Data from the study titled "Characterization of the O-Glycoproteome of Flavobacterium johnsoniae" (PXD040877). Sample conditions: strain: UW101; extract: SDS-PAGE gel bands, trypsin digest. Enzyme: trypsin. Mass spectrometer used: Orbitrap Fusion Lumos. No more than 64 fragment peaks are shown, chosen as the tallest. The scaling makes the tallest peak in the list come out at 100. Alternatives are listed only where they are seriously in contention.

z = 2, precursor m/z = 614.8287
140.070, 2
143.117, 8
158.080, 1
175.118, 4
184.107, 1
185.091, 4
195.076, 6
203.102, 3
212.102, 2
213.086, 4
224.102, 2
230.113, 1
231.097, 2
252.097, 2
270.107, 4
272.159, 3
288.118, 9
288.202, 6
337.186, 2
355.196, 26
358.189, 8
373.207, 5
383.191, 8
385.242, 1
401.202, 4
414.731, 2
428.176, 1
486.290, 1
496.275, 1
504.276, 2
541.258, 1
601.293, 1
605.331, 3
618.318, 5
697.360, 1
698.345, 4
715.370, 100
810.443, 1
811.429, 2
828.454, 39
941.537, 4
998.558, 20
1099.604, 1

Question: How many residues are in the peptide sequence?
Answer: Residue count: 11.

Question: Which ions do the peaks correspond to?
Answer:
ion	m/z
y1 +R	175.118
y2 +L	288.202
y4 +SE	504.276
y5 +N	618.318
y6 +P	715.370
y6²⁺	358.189
y7 +L	828.454
y7²⁺	414.731
y8 +I	941.537
y9 +G	998.558
y10 +T	1099.604
b2 +Q[+0.9840]T	231.097
b3 +G	288.118
b4 +I	401.202
y5-NH3	601.293
y6-H2O	697.360
y6-NH3	698.345
y7-H2O	810.443
y7-NH3	811.429
b2-H2O	213.086
b3-H2O	270.107
b4-H2O	383.191
b5-H2O	496.275
a2	203.102
a4	373.207
int. PN-CO	184.107
int. PN	212.102
int. TGI	272.159
int. TGIL	385.242
int. PNSE	428.176
int. PNSEL	541.258

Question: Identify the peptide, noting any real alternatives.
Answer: Q[+0.9840]TGILPNSELR
Match probability: 0.99

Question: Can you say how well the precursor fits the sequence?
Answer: That is an error of -2.5 ppm, since the calculated m/z is 614.8302.